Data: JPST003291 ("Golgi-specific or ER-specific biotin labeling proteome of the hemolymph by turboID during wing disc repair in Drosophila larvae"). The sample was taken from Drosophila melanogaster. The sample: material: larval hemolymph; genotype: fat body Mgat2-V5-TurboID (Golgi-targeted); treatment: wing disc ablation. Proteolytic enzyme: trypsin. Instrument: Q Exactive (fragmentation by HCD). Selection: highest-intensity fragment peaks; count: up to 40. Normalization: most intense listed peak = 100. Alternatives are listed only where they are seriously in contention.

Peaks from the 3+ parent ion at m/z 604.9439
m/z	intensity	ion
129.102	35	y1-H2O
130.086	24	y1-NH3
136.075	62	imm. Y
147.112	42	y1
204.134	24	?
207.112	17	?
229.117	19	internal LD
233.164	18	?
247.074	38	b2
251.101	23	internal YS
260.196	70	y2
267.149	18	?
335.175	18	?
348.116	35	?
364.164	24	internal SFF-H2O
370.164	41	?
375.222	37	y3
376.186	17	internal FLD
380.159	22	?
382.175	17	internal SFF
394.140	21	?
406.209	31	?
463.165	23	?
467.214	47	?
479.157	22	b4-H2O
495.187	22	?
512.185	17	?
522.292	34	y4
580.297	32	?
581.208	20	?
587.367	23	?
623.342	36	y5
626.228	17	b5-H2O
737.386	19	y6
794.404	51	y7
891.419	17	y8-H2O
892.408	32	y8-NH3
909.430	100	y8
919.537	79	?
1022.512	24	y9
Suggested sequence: MDYSFFLDGNTFDLK
Certainty: almost certain
Other candidates: none
Mods: none
Calculated mass: 1811.8076 Da
Matched intensity: 60%
Bonds covered: 10 of 14
Termini: one end was not made by the enzyme